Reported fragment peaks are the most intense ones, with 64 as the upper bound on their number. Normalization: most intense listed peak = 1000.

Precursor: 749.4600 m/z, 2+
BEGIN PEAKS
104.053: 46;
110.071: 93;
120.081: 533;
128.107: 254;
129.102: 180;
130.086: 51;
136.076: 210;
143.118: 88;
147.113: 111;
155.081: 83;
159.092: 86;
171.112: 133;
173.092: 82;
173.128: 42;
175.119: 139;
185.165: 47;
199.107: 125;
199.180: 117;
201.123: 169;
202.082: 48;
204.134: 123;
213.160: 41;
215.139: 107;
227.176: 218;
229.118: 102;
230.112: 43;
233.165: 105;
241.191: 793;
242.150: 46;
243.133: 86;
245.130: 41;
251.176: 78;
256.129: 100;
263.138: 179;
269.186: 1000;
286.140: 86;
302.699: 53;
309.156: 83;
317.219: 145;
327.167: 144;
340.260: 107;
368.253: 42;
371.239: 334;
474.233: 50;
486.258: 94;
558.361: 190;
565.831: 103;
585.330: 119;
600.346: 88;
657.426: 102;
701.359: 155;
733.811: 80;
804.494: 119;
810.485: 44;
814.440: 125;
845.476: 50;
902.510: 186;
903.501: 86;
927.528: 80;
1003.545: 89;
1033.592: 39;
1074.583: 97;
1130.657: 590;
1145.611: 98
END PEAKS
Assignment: [Acetyl]-LLVPTQFVGAIIGK
Certainty: tentative
Other possibilities: [Acetyl]-ILVPTQFVGAIIGK (tentative)
Measured neutral mass: 1496.905 Da
Peak assignments for the leading candidate: immonium F 120.081, a1+ 128.107, y1-H2O+ 129.102, y1-NH3+ 130.086, internal IG-CO 143.118, y1+ 147.113, internal IG 171.112, internal LV-CO 185.165, internal PT 199.107, internal II-CO 199.180, y2+ 204.134, internal LV 213.160, internal II 227.176, internal TQ 230.112, a2+ 241.191, internal GAI 242.150, b2-H2O+ 251.176, b2+ 269.186, internal PTQ-H2O 309.156, y3+ 317.219, internal PTQ 327.167, a3+ 340.260, b3+ 368.253, internal PTQF 474.233, y6+ 558.361, y11++ 565.831, y7+ 657.426, y8+ 804.494, y11+ 1130.657

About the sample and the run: The sample was taken from Homo sapiens. The protease used was trypsin. Spectra were acquired by HCD fragmentation.